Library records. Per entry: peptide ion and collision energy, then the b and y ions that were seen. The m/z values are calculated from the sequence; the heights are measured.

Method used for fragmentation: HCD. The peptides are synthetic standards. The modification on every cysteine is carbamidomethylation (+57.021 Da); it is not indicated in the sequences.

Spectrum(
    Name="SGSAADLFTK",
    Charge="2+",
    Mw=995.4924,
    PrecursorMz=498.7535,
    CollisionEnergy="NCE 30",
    masses=np.array([694.377, 765.414, 145.061, 623.340, 852.446, 232.093, 508.313, 248.160, 395.229, 147.113, 909.468, 426.727, 303.130, 383.211, 374.167, 347.692, 455.237, 489.194]),
    heights=np.array([100, 50, 48, 43, 35, 32, 22, 20, 19, 18, 11, 10, 7, 5, 4, 3, 2, 1]),
    assignment=["y6", "y7", "b2", "y5", "y8", "b3", "y4", "y2", "y3", "y1", "y9", "y8^2", "b4", "y7^2", "b5", "y6^2", "y9^2", "b6"]
)

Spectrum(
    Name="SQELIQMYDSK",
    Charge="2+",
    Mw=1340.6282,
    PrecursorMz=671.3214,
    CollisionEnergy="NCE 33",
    masses=np.array([216.098, 345.140, 147.113, 884.418, 771.334, 643.276, 234.145, 512.235, 1126.545, 458.225, 997.502, 349.172, 571.309, 830.408]),
    heights=np.array([100, 77, 45, 43, 36, 33, 32, 30, 29, 28, 27, 20, 7, 5]),
    assignment=["b2", "b3", "y1", "y7", "y6", "y5", "y2", "y4", "y9", "b4", "y8", "y3", "b5", "b7"]
)

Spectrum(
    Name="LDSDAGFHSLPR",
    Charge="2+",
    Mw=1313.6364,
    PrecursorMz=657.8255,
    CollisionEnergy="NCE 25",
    masses=np.array([543.770, 813.437, 601.283, 272.172, 609.347, 472.288, 442.741, 884.474, 229.118, 1086.533, 843.363, 175.119, 1043.479, 385.256, 756.415, 1201.560, 500.254, 502.214, 407.222, 431.177, 706.304, 930.395, 316.150, 999.501]),
    heights=np.array([100, 45, 42, 36, 33, 32, 29, 22, 20, 17, 15, 14, 14, 12, 12, 12, 11, 11, 10, 10, 9, 6, 5, 5]),
    assignment=["y10^2", "y7", "y11^2", "y2", "y5", "y4", "y8^2", "y8", "b2", "y10", "b8", "y1", "b10", "y3", "y6", "y11", "y9^2", "b5", "y7^2", "b4", "b7", "b9", "b3", "y9"]
)

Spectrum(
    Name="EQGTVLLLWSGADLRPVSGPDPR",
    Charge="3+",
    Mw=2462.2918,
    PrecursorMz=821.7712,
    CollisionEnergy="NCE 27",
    masses=np.array([272.172, 805.408, 975.034, 861.950, 918.492, 918.504, 1103.603, 1024.568, 712.368, 547.309, 258.108, 668.852, 628.330, 416.178, 1075.092, 824.426, 1093.611, 175.119, 741.414]),
    heights=np.array([100, 73, 71, 64, 59, 59, 39, 32, 30, 13, 10, 10, 8, 7, 7, 5, 5, 5, 5]),
    assignment=["y2", "y15^2", "y18^2", "y16^2", "y17^2", "b17^2", "y21^2", "y19^2", "y14^2", "y10^2", "b2", "y13^2", "b6", "b4", "y20^2", "y8", "y10", "y1", "b7"]
)

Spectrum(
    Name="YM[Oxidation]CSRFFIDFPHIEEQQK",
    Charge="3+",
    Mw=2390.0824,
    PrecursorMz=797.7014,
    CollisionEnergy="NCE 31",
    masses=np.array([504.759, 774.399, 1236.518, 456.233, 147.113, 661.315, 1008.511, 578.293, 911.458, 618.762, 1383.586, 809.352, 275.171, 532.273, 1058.966, 994.937, 865.895, 1155.579, 311.106, 403.230, 861.338, 1040.999, 930.416, 1270.606, 431.173, 635.807]),
    heights=np.array([100, 97, 92, 90, 85, 68, 63, 56, 55, 47, 37, 26, 23, 22, 20, 19, 17, 16, 15, 15, 12, 12, 11, 11, 9, 9]),
    assignment=["y8^2", "y6", "b9", "y7^2", "y1", "y5", "y8", "y9^2", "y7", "b9^2", "b10", "b12^2", "y2", "y4", "b16^2", "b15^2", "b13^2", "y9", "b2", "y3", "b6", "y16^2", "b14^2", "y10", "b6^2", "y10^2"]
)

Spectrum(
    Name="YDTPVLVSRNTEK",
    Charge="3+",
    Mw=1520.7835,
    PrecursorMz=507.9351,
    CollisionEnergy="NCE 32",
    masses=np.array([571.830, 622.354, 279.098, 946.532, 679.867, 833.448, 734.379, 473.769, 523.304, 1045.600, 147.113, 1142.653, 380.145, 417.227, 276.155, 377.203, 647.347, 491.246, 367.693, 688.346]),
    heights=np.array([100, 49, 47, 39, 30, 29, 22, 21, 20, 12, 11, 6, 5, 5, 3, 2, 2, 1, 1, 1]),
    assignment=["y10^2", "y11^2", "b2", "y8", "y12^2", "y7", "y6", "y8^2", "y9^2", "y9", "y1", "y10", "b3", "y7^2", "y2", "y3", "y5", "y4", "y6^2", "b12^2"]
)

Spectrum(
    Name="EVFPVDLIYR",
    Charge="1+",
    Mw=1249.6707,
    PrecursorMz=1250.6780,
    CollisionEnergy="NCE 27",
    masses=np.array([564.350, 175.119, 1121.635, 800.419, 913.503, 875.499, 679.377]),
    heights=np.array([100, 21, 20, 11, 11, 9, 4]),
    assignment=["y4", "y1", "y9", "b7", "b8", "y7", "y5"]
)

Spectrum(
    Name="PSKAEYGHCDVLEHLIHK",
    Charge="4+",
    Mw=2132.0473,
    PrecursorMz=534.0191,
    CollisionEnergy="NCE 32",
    masses=np.array([147.113, 679.339, 910.941, 284.172, 573.238, 157.097, 743.835, 185.092, 647.399, 622.772, 650.328, 510.340, 324.203, 541.912, 810.901, 397.256, 607.630, 632.329, 729.370, 776.441, 435.709, 579.607, 868.907, 700.859, 812.365, 313.187, 494.801, 662.988, 513.267, 384.224]),
    heights=np.array([100, 94, 73, 72, 66, 63, 56, 54, 48, 48, 48, 47, 44, 41, 38, 37, 37, 35, 35, 29, 29, 28, 27, 25, 24, 22, 21, 21, 20, 15]),
    assignment=["y1", "y17^3", "y15^2", "y2", "b10^2", "b3^2", "b13^2", "b2", "y5", "b11^2", "y16^3", "y4", "y5^2", "b14^3", "y13^2", "y3", "y15^3", "y10^2", "y12^2", "y6", "b8^2", "b15^3", "b15^2", "y11^2", "b14^2", "b3", "y8^2", "b17^3", "b5", "b4"]
)

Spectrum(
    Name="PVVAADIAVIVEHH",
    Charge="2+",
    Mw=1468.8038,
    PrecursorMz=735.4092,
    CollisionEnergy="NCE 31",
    masses=np.array([197.128, 296.197, 1174.621, 804.436, 1273.690, 367.234, 1103.584, 553.298, 1032.547, 156.077, 634.331, 521.247, 733.399, 293.136, 917.520, 422.178, 438.271, 737.419, 666.382, 637.349, 836.488, 587.814, 949.572, 552.296, 1314.742, 1372.758, 686.883, 657.874, 1177.683, 516.777]),
    heights=np.array([100, 62, 46, 43, 38, 36, 35, 33, 31, 29, 26, 23, 22, 21, 20, 16, 14, 12, 11, 10, 8, 5, 4, 3, 3, 2, 2, 2, 1, 1]),
    assignment=["b2", "b3", "y11", "y7", "y12", "b4", "y10", "b6", "y9", "y1", "y5", "y4", "y6", "y2", "y8", "y3", "b5", "b8", "b7", "y12^2", "b9", "y11^2", "b10", "y10^2", "b13", "y13", "y13^2", "b13^2", "b12", "y9^2"]
)

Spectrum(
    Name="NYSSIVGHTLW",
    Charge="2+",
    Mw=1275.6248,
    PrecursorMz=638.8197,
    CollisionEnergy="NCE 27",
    masses=np.array([999.526, 278.114, 205.097, 912.494, 613.309, 712.378, 1072.542, 959.458, 825.462, 365.146, 556.288, 318.181, 664.330, 536.775, 858.410, 565.262, 480.233, 1162.589, 452.178, 581.798, 419.229]),
    heights=np.array([100, 76, 59, 38, 38, 36, 31, 19, 15, 15, 11, 10, 8, 4, 4, 4, 4, 3, 3, 2, 1]),
    assignment=["y9", "b2", "y1", "y8", "y5", "y6", "b10", "b9", "y7", "b3", "y4", "y2", "b6", "b10^2", "b8", "b5", "b9^2", "y10", "b4", "y10^2", "y3"]
)

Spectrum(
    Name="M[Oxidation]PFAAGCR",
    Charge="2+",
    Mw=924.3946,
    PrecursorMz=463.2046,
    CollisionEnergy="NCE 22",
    masses=np.array([463.201, 463.208, 534.238, 534.245, 681.314, 392.164, 392.171, 778.366, 245.095, 389.687, 341.160, 175.119, 335.150, 751.290, 232.108]),
    heights=np.array([100, 100, 9, 9, 7, 6, 6, 4, 3, 3, 1, 1, 1, 1, 1]),
    assignment=["b4", "y4", "b5", "y5", "y6", "b3", "y3", "y7", "b2", "y7^2", "y6^2", "y1", "y2", "b7", "y4^2"]
)

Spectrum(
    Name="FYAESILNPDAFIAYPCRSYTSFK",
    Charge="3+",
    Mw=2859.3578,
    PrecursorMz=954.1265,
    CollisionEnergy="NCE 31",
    masses=np.array([961.959, 311.139, 1075.522, 1145.541, 1018.980, 382.176, 1175.580, 1379.641, 1275.620, 855.919, 1492.725, 1240.102, 147.113, 381.213, 820.401, 1035.515, 294.181, 482.261]),
    heights=np.array([100, 70, 57, 55, 51, 33, 29, 23, 23, 22, 19, 18, 17, 14, 13, 12, 11, 10]),
    assignment=["y16^2", "b2", "y18^2", "y9", "y17^2", "b3", "y20^2", "y11", "y22^2", "y14^2", "y12", "y21^2", "y1", "y3", "y13^2", "b9", "y2", "y4"]
)

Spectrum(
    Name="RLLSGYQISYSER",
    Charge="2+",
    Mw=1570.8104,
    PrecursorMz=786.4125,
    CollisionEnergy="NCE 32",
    masses=np.array([175.119, 1397.706, 818.452, 1415.717, 931.536, 1302.632, 1189.548, 1018.568, 641.289, 882.432, 690.393, 470.309]),
    heights=np.array([100, 35, 28, 27, 22, 21, 20, 18, 17, 14, 12, 11]),
    assignment=["y1", "b12", "b7", "y12", "b8", "y11", "y10", "b9", "y5", "y7", "b6", "b4"]
)

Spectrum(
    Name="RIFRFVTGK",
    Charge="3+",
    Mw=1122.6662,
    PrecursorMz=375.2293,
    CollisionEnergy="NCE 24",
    masses=np.array([489.288, 460.777, 147.113, 287.185, 410.253, 305.182, 204.134, 360.719, 484.290, 404.250, 417.261, 551.319, 967.572]),
    heights=np.array([100, 20, 14, 9, 8, 7, 5, 5, 4, 3, 3, 2, 2]),
    assignment=["b8^2", "b7^2", "y1", "b4^2", "b6^2", "y3", "y2", "b5^2", "y8^2", "y4", "b3", "y5", "y8"]
)